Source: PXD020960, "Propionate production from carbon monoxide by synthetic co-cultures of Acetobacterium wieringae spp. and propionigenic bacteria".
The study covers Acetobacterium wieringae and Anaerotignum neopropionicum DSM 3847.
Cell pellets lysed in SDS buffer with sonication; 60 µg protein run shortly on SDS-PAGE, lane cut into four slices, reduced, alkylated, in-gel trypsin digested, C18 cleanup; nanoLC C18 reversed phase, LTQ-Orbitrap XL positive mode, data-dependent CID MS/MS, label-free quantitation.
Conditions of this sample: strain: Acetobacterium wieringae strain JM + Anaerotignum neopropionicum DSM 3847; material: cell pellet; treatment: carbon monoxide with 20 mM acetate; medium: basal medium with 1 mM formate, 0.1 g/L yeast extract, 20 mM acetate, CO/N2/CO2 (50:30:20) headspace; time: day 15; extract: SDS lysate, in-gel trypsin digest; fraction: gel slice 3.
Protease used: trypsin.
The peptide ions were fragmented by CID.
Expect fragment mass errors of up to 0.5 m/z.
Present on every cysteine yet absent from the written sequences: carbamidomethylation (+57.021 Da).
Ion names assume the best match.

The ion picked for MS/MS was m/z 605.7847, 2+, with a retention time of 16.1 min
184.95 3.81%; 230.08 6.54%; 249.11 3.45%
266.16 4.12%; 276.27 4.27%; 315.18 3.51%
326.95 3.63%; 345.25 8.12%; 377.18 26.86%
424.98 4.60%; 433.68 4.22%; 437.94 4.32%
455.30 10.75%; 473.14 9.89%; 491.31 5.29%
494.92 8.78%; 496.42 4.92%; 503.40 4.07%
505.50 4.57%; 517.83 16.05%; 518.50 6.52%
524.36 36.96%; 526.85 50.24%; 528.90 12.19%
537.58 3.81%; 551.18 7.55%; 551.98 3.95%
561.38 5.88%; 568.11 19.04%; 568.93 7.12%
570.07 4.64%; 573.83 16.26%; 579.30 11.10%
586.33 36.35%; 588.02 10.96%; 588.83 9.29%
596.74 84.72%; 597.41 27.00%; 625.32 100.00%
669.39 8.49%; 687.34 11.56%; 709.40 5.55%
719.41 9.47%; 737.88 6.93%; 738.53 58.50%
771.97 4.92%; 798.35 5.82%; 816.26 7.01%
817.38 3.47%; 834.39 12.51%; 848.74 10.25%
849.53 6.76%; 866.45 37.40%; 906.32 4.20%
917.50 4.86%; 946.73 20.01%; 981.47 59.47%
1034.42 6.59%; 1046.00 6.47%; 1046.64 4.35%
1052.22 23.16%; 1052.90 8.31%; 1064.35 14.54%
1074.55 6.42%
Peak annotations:
  625.32 y_5
  596.74 prec-H2O^2+
  981.47 y_8
  738.53 y_6
  526.85 y_9^2+
  866.45 y_7
  524.36 y_4
  586.33 b_6
  377.18 y_3
  517.83 y_9-H2O^2+
  1064.35 b_10
  834.39 b_8
  687.34 b_7
  455.30 b_5-H2O
  473.14 b_5
  669.39 b_7-H2O
  345.25 b_4
  1034.42 y_9-H2O
  230.08 b_3
  491.31 y_8^2+
  917.50 b_9-H2O
  276.27 y_2
  433.68 y_7^2+
Peptide call: SAADQLTM[+15.9949]TEK
Estimated confidence: near certain
Could also be: none
Modifications: oxidation on M8
Molecular formula: C48H83N13O21S
Monoisotopic mass: 1209.5547 Da
Matched intensity: 65%
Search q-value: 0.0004
Observed mass: 1209.555 Da
Cleavage: one end was not made by the enzyme
Residues whose order the peaks leave open: S1-A2